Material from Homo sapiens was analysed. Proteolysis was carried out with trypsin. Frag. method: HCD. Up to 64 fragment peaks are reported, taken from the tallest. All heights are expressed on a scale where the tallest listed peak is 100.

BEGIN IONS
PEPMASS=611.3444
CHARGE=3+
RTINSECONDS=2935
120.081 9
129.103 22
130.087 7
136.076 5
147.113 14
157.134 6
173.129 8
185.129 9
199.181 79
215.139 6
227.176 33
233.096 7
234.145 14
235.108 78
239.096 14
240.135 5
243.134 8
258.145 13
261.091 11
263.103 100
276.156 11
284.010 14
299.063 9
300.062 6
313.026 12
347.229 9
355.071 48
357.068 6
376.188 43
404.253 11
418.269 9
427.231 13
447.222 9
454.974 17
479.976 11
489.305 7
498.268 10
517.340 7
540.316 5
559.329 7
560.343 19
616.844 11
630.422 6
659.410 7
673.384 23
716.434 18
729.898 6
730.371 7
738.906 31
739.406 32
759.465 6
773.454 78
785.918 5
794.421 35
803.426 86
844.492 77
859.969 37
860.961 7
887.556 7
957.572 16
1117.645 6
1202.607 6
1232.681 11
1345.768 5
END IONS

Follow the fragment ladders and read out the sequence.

A neutral mass of 1831.011 Da follows from the precursor at m/z 611.3444 with charge 3+.

y series, reading in from the C-terminus, initial value water plus a proton (19.018):
y1 147.113: +128.095 = K
y2 276.156: +129.043 = E
y3 404.253: +128.097 = K
y4 517.340: +113.087 = L/I
y5 630.422: +113.082 = L/I
y6 759.465: +129.043 = E
y7 887.556: +128.091 = K
y9 1117.645: +230.089 = a mass that would fit E + T, or M + V
y10 1232.681: +115.036 = D
y11 1345.768: +113.087 = L/I
The gap from the last y ion to the whole peptide (MH+) is 486.25, which corresponds to an unresolved gap

In the b series, reading runs from the N-terminus and begins at a proton (1.007):
b2 227.176: +226.169 = a mass that would fit L/I + L/I
b? 1202.607: +975.431 = an unresolved gap

The complement of y 1345.768 lies 260.08 from b 227.176: a mass that would fit E + M

These steps get as far as [gap 226.169][gap 260.08]LD[gap 230.089]KELLKEK, leaving the gaps open. Any L could be I.

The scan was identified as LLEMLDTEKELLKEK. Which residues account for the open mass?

226.169 = LL (calculated 226.168)
260.08 = EM (calculated 260.083)
230.089 = TE (calculated 230.090)
Its calculated mass is 1831.001 Da, and the precursor gives 1831.011.

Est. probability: 0.99
Explained peaks:
y1-H2O	129.103
y1-NH3	130.087
y1	147.113
a2	199.181
b2	227.176
y2-H2O	258.145
y2	276.156
y3	404.253
y4	517.340
y9++	559.329
y10++	616.844
y5	630.422
y11++	673.384
y12-H2O++	729.898
y12++	738.906
y12++ iso1	739.406
y6	759.465
y13-H2O++	794.421
y13++	803.426
y14++	859.969
y7	887.556
y9	1117.645
b10	1202.607
y10	1232.681
y11	1345.768